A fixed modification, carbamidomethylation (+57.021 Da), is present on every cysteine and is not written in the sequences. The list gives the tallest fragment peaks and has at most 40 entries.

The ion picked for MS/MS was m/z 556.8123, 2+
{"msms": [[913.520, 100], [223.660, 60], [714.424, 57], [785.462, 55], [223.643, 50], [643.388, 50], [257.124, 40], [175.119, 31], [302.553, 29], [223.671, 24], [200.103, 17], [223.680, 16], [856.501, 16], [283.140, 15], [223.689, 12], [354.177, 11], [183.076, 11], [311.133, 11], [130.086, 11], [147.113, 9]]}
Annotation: [(175.119, "y1+ +R"), (643.388, "y6+"), (714.424, "y7+ +A"), (785.462, "y8+ +A"), (856.501, "y9+ +A"), (913.520, "y10+ +G"), (200.103, "b2+ +AQ"), (257.124, "b3+ +G"), (183.076, "b2-NH3+"), (311.133, "b4-NH3+")]
Best candidate: AQGAAAGVVVNR (prob. 0.99)
PTMs: none; Formula: C46H81N17O15; Share of listed intensity explained: 62%; Source protein: Polyol transporter 5 (KK1_012341, A0A151TG95); Taxon: Cajanus cajan; Order taken from the database: A1-Q2, G7-N11

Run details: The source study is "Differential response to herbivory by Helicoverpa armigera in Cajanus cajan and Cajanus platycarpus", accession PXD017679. The specimen is from Cajanus cajan. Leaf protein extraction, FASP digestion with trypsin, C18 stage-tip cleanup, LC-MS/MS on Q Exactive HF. Recorded for this sample: material: leaf. enzyme=trypsin. Data were collected on Q Exactive HF.